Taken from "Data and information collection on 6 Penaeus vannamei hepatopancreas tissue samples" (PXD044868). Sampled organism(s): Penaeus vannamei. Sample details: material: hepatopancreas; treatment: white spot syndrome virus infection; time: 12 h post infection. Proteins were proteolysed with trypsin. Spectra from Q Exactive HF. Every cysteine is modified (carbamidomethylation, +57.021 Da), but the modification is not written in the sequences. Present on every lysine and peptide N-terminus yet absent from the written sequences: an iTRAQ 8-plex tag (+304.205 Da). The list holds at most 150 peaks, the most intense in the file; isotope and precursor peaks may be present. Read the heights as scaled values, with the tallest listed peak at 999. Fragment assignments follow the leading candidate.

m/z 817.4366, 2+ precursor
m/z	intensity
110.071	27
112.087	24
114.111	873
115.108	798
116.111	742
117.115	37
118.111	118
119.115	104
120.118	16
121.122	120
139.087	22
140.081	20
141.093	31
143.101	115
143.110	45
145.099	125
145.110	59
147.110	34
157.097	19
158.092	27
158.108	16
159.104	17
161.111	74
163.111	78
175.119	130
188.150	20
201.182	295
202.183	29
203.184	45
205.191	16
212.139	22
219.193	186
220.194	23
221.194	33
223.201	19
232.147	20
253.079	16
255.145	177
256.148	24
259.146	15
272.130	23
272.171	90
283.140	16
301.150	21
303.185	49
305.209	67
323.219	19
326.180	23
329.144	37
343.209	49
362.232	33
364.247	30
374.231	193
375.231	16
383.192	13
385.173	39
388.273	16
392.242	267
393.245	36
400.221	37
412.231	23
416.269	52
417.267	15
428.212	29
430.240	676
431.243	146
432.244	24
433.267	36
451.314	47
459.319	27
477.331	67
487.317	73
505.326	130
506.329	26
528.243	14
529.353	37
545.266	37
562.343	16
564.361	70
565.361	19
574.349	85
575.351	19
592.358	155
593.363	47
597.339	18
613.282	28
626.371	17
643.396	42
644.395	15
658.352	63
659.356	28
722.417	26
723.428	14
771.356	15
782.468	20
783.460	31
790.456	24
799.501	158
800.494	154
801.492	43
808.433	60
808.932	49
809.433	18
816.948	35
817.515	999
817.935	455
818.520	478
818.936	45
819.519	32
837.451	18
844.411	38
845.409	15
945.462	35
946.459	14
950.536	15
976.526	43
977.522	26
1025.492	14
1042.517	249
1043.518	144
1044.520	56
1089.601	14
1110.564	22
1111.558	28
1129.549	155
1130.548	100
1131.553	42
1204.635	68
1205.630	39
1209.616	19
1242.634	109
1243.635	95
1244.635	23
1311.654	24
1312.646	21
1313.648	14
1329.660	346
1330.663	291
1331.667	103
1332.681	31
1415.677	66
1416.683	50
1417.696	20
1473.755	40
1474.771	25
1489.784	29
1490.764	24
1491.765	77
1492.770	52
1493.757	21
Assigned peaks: 175.119 y1+, 272.171 y2+, 343.209 y3+, 430.240 y4+, 545.266 y5+, 658.352 y6+, 844.411 y8+, 945.462 y9+, 1042.517 y10+, 1129.549 y11+, 1242.634 y12+, 392.242 b1+, 505.326 b2+, 592.358 b3+, 790.456 b5+, 976.526 b7+, 1089.601 b8+, 1204.635 b9+, 158.092 y1-NH3+, 255.145 y2-NH3+, 326.180 y3-NH3+, 412.231 y4-H2O+, 528.243 y5-NH3+, 1025.492 y10-NH3+, 487.317 b2-H2O+, 574.349 b3-H2O+, 364.247 a1+, 477.331 a2+, 564.361 a3+, 808.433 precursor-H2O++, 385.173 PTGE internal, 613.282 PTGEID internal, 112.087 imm R-NH3, 114.111 reporter, 115.108 reporter, 116.111 reporter, 117.115 reporter, 118.111 reporter, 119.115 reporter, 120.118 reporter, 121.122 reporter, 256.148 y2-NH3+ 13C, 393.245 b1+ 13C, 431.243 y4+ 13C, 432.244 y4+ 13C2, 506.329 b2+ 13C, 565.361 a3+ 13C, 575.351 b3-H2O+ 13C, 593.363 b3+ 13C, 659.356 y6+ 13C, 808.932 precursor-H2O++ 13C, 809.433 precursor-H2O++ 13C2, 845.409 y8+ 13C, 946.459 y9+ 13C, 977.522 b7+ 13C, 1043.518 y10+ 13C, 1044.520 y10+ 13C2, 1130.548 y11+ 13C, 1131.553 y11+ 13C2, 1205.630 b9+ 13C, 1243.635 y12+ 13C, 1244.635 y12+ 13C2
First choice: SLSPTGEIDSAPR (0.99)
Modified residues: only the fixed ones | Molecular formula: C62[13C]7H116N19[15N]O25 | Theoretical neutral mass: 1632.8626 Da | Share of listed intensity explained: 53% | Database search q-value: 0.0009 | Organism: Penaeus vannamei